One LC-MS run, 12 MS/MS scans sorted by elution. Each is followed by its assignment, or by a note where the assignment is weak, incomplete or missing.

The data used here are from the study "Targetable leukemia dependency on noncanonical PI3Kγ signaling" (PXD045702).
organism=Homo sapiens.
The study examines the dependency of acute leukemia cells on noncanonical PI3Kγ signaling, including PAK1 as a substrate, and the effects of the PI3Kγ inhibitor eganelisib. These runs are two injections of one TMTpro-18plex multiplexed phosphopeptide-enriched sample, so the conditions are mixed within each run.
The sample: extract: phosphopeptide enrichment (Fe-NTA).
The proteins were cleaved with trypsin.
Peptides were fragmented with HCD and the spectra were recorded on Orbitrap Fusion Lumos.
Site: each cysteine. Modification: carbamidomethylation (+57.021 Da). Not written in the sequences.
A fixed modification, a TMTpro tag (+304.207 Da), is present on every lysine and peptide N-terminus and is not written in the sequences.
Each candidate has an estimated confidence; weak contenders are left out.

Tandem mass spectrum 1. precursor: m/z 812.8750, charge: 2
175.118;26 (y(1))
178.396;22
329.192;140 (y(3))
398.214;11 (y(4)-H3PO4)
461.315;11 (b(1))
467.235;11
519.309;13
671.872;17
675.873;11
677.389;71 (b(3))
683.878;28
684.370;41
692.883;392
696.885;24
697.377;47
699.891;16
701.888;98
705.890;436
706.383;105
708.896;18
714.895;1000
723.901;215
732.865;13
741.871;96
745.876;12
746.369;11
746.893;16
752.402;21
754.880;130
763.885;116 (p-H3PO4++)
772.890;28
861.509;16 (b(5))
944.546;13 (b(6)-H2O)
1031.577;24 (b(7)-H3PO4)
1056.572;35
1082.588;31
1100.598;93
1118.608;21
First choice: RTDALTS(ph)S(ph)PGR
Conf.: about even, 60%
Next best: RTDALT(ph)SS(ph)PGR, less likely, 30%

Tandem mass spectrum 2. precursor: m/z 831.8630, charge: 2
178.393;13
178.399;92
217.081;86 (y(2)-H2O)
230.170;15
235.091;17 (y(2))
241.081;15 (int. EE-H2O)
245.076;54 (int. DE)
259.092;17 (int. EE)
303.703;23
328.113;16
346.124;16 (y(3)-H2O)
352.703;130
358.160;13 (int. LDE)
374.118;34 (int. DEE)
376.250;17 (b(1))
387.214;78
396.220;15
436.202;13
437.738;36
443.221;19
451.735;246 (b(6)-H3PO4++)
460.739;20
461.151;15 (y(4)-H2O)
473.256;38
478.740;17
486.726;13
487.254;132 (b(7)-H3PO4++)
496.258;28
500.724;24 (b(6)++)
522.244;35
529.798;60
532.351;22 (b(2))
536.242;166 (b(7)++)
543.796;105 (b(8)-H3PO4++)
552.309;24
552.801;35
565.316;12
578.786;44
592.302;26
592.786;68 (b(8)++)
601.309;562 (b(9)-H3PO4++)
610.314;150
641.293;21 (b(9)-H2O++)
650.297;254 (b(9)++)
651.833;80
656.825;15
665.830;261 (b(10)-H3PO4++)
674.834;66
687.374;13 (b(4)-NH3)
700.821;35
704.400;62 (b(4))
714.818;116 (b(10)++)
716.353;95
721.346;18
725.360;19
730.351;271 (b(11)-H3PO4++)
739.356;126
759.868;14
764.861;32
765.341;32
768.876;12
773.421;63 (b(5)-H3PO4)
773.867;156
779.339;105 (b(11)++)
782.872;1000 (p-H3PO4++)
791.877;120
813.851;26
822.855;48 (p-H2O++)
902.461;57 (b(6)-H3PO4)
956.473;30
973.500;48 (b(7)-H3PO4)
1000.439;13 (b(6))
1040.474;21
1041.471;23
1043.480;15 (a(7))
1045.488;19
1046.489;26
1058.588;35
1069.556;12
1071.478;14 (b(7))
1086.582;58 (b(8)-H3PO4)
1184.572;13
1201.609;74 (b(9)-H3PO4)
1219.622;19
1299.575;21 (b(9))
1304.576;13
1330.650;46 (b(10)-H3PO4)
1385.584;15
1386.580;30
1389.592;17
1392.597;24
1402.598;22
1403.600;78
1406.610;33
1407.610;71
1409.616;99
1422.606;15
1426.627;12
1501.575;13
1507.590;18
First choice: ARGDS(ph)EALDEES
Conf.: almost certain, 99%
Next best: none close

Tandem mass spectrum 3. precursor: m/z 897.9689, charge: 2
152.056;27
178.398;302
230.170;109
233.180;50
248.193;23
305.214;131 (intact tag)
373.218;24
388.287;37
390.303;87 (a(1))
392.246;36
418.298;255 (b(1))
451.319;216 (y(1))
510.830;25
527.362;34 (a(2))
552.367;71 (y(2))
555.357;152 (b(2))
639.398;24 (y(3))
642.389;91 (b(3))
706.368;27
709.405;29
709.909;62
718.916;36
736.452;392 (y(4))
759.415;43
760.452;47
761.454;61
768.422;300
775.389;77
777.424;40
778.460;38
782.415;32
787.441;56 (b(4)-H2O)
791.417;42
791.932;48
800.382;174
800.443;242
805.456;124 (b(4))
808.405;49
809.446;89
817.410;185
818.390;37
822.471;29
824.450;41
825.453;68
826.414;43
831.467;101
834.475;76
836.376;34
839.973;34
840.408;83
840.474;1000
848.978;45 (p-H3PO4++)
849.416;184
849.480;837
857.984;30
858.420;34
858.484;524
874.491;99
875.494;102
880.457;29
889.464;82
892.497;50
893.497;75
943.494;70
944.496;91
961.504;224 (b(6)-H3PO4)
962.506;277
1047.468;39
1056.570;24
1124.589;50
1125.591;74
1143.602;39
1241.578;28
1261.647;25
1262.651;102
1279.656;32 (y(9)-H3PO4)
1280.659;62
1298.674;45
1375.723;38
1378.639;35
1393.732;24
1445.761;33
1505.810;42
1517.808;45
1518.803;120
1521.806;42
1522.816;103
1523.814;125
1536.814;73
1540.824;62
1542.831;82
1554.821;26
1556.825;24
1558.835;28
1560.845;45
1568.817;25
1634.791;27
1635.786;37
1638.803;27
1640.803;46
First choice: LHSYSS(ph)PSTK
Conf.: more likely than not, 80%
Next best: LHSYS(ph)SPSTK, less likely, 20%

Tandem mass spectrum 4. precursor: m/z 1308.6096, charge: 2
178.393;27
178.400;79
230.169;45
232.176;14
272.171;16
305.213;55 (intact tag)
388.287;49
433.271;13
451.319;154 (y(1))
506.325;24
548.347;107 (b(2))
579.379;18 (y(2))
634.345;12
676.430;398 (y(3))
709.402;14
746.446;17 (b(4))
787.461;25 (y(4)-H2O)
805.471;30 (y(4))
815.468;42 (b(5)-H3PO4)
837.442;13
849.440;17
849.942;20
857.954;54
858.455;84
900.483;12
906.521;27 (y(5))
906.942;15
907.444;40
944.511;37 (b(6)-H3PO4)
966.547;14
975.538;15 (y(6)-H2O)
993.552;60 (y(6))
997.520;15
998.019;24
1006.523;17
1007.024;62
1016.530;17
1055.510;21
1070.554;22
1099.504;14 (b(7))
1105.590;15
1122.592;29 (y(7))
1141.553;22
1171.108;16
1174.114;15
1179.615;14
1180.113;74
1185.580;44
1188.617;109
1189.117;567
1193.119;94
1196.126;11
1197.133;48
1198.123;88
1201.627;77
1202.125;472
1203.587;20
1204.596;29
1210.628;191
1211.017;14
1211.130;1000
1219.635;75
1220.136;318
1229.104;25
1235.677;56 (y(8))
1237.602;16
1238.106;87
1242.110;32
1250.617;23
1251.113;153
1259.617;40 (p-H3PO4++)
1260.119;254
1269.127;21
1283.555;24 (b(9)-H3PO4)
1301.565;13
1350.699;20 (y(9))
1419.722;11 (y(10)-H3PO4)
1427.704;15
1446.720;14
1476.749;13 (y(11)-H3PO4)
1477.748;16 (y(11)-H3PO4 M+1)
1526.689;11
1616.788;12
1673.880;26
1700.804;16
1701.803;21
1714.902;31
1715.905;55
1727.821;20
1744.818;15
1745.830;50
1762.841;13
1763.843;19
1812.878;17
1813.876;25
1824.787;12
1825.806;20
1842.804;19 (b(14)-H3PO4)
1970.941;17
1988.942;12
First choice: SRPTS(ph)EGS(ph)DIESTEPQK
Conf.: highly likely, 95%
Next best: none close

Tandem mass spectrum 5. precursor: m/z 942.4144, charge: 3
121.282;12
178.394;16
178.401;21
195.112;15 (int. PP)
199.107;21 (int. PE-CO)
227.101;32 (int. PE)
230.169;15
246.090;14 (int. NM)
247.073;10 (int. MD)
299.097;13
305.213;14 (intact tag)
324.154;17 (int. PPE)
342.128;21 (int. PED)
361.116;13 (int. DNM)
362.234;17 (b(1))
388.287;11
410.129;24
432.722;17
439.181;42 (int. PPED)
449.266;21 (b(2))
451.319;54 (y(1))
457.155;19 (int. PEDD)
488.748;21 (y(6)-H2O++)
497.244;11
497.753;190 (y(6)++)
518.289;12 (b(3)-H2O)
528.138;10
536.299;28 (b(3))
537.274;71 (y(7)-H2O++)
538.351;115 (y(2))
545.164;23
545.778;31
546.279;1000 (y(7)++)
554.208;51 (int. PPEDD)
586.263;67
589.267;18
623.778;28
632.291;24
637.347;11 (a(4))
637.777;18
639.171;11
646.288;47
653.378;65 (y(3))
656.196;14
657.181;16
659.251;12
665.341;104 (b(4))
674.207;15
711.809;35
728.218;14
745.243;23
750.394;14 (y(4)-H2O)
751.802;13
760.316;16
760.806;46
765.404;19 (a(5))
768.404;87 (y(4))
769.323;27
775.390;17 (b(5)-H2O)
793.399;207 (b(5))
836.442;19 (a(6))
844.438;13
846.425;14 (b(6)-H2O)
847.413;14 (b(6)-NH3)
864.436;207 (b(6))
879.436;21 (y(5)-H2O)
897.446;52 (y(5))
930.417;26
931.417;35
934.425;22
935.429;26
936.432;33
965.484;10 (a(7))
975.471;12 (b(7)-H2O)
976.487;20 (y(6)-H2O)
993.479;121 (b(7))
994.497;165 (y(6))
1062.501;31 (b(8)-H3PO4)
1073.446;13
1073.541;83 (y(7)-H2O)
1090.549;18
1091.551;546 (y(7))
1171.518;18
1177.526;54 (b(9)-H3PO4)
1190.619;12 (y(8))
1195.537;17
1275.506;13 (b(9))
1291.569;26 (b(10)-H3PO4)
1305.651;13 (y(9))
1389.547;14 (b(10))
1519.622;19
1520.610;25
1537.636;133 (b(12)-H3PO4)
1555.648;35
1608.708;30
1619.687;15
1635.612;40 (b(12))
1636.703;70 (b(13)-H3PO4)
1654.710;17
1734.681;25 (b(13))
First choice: GSSEQAES(ph)DNMDVPPEDDSK
Conf.: almost certain, 99%
Next best: none close

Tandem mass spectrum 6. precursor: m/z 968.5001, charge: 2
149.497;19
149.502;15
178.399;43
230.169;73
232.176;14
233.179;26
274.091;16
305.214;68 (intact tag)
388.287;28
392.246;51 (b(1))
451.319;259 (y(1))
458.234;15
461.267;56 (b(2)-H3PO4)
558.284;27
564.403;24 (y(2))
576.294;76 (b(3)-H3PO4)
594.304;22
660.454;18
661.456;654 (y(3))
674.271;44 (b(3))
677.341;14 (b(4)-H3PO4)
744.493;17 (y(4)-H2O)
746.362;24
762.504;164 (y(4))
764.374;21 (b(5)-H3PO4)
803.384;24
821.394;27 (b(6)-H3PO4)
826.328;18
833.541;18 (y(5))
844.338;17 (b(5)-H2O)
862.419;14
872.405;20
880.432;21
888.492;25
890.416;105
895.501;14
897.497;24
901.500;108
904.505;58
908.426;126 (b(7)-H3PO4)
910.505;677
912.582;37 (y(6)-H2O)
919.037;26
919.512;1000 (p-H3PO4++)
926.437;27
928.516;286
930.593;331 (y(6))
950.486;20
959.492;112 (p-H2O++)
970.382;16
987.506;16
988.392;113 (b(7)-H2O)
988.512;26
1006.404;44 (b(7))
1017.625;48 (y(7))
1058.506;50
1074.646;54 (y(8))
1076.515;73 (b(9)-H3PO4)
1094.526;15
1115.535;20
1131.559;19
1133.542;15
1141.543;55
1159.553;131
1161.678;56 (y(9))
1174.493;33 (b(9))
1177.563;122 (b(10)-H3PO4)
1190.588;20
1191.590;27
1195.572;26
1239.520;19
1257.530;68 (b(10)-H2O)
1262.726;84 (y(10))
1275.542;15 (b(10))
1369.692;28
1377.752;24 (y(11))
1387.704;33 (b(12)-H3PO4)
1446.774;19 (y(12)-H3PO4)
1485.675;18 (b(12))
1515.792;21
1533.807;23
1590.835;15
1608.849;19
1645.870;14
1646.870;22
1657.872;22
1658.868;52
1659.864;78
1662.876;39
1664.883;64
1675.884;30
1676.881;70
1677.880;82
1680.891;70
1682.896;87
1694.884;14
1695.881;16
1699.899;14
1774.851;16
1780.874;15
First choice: SS(ph)DTSGSPATPLK
Conf.: almost certain, 98%
Next best: none close

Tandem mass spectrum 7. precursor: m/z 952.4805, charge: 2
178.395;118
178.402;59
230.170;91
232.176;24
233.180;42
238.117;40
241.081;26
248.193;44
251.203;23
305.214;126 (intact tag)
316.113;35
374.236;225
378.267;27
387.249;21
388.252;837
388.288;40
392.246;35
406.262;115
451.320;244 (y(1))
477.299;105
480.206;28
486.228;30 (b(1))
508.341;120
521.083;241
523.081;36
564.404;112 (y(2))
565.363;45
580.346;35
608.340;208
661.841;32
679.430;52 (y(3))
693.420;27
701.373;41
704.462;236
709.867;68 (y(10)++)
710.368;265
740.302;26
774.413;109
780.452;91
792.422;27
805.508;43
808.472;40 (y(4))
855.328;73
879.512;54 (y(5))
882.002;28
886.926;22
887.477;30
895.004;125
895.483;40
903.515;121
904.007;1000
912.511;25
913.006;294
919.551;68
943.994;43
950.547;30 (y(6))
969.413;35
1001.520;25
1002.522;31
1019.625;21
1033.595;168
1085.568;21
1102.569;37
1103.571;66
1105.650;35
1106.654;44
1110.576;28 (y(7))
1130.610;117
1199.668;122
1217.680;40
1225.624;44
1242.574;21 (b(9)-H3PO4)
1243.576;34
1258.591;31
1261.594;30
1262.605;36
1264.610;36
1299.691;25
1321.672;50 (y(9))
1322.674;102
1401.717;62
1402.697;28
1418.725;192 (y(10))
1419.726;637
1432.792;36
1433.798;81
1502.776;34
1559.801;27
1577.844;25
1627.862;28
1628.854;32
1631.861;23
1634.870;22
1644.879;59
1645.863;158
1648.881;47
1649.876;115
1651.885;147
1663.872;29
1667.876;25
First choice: T(ph)PPNCAAEDIK
Conf.: highly likely, 90%
Next best: none close

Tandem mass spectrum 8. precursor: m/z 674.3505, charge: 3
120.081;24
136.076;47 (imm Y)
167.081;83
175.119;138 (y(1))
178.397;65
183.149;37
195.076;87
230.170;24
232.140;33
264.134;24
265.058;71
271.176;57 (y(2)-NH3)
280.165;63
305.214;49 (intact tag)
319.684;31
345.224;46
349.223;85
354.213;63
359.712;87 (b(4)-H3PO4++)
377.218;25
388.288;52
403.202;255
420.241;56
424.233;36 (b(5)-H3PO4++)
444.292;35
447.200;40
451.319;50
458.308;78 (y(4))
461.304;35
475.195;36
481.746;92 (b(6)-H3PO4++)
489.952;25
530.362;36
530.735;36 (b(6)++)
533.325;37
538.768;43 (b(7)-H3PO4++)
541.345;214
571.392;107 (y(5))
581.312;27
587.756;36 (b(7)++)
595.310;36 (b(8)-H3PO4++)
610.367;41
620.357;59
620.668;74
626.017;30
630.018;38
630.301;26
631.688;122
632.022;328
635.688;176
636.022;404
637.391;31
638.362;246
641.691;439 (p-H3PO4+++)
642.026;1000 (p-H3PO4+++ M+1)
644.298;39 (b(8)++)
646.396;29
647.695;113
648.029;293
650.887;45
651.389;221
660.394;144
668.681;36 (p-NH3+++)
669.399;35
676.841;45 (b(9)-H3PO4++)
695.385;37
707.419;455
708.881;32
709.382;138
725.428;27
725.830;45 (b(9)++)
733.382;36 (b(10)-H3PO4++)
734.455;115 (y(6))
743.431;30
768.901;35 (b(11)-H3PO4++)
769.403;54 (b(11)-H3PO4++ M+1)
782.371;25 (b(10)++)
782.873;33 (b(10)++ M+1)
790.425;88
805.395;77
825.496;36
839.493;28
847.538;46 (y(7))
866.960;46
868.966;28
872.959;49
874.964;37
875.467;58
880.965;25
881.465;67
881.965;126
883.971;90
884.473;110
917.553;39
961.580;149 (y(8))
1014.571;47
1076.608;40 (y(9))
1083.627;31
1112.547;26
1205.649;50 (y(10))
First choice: RTSS(ph)EDNLYLAVLR
Conf.: more likely than not, 70%
Next best: RTS(ph)SEDNLYLAVLR, less likely, 20%; RT(ph)SSEDNLYLAVLR, less likely, 10%

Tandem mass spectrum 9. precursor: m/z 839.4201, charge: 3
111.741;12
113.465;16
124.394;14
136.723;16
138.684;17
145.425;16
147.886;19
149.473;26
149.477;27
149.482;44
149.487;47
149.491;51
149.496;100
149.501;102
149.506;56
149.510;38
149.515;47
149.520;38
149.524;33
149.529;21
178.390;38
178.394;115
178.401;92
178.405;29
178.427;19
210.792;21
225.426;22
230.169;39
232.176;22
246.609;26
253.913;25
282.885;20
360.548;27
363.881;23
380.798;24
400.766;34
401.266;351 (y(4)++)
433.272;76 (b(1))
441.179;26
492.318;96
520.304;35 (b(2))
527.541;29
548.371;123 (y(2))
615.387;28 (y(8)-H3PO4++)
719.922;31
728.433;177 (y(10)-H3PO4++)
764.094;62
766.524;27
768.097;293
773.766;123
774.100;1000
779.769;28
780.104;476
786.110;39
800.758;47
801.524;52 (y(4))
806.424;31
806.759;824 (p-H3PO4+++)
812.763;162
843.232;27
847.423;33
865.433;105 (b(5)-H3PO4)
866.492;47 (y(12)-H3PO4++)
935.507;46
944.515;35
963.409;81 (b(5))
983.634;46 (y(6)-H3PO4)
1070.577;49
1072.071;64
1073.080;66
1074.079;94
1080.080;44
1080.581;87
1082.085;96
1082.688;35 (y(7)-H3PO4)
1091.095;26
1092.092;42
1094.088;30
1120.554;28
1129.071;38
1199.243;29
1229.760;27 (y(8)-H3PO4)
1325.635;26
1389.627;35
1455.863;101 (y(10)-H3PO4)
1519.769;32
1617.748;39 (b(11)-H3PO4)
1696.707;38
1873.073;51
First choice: QSS(ph)FEPEFVIS(ph)PRPK
Conf.: highly likely, 95%
Next best: none close

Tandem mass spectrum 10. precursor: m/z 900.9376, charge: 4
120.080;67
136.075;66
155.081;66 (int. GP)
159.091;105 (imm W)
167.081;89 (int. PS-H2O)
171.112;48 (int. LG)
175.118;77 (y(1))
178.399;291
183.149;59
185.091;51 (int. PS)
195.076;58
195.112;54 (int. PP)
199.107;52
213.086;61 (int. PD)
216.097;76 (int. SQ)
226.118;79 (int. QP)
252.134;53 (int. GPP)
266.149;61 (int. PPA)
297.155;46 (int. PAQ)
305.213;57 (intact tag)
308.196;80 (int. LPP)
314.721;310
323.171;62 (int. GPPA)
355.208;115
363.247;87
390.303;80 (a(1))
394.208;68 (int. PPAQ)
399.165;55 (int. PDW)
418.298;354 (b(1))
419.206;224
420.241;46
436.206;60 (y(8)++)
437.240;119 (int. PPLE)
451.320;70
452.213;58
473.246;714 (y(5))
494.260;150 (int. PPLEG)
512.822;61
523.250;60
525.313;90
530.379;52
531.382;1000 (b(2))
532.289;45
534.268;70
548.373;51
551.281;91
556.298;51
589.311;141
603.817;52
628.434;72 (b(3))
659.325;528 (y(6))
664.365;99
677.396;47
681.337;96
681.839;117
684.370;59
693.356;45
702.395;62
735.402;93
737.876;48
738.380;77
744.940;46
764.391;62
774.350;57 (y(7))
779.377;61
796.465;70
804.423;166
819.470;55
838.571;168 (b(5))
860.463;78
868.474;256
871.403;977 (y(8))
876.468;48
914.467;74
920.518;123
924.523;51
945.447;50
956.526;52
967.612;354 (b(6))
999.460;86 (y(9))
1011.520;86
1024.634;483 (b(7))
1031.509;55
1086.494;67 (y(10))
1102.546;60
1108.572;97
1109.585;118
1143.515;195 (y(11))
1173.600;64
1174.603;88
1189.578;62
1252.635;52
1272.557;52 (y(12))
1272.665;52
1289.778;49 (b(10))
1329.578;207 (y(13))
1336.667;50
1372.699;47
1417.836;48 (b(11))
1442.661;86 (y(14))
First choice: ILPPLEGPPAQAS(ph)PSSTMLGEGSQPDWPGGSR
Conf.: about even, 60%
Next best: ILPPLEGPPAQASPS(ph)STMLGEGSQPDWPGGSR, less likely, 15%; ILPPLEGPPAQASPSS(ph)TMLGEGSQPDWPGGSR, less likely, 15%; ILPPLEGPPAQASPSST(ph)MLGEGSQPDWPGGSR, less likely, 5%

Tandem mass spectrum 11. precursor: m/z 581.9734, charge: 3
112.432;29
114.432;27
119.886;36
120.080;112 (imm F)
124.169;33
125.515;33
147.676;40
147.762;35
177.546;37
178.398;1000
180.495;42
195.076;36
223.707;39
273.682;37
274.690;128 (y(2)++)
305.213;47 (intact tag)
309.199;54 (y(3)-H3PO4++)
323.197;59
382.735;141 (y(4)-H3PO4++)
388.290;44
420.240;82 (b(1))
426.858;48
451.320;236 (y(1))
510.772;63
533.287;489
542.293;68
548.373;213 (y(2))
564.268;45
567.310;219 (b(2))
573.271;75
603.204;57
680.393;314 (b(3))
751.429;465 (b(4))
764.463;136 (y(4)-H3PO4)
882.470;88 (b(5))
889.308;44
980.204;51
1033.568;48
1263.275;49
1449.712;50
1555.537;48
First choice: DFLAMFS(ph)PK
Conf.: almost certain, 99%
Next best: none close

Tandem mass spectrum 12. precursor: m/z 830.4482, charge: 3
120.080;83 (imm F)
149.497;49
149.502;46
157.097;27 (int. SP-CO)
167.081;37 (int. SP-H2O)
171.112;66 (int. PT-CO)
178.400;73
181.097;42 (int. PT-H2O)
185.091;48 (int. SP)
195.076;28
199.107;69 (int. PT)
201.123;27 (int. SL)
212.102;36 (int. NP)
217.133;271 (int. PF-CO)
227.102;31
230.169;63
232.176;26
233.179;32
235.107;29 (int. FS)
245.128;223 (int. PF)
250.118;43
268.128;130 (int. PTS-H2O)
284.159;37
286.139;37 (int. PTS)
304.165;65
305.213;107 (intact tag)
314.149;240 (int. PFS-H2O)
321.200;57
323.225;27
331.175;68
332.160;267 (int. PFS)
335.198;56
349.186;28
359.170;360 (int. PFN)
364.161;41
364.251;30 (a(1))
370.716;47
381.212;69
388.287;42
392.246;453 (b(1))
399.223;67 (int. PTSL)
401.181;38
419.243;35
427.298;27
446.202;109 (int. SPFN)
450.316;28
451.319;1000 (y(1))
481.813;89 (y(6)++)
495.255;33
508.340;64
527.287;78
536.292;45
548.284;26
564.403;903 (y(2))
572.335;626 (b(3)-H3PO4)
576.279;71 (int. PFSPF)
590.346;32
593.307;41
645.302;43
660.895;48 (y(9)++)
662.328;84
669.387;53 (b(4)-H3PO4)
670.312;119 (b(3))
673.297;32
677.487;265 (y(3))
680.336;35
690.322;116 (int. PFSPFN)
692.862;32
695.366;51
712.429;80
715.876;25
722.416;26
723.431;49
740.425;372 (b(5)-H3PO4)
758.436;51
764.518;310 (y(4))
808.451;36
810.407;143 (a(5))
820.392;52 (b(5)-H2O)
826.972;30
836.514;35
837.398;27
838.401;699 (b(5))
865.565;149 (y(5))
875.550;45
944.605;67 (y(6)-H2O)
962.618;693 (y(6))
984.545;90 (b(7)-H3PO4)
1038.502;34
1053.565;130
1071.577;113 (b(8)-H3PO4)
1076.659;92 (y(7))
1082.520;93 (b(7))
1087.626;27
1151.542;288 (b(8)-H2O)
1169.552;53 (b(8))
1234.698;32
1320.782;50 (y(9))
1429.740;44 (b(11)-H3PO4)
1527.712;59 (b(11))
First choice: SPT(ph)PAPFSPFNPTSLIK
Conf.: almost certain, 98%
Next best: none close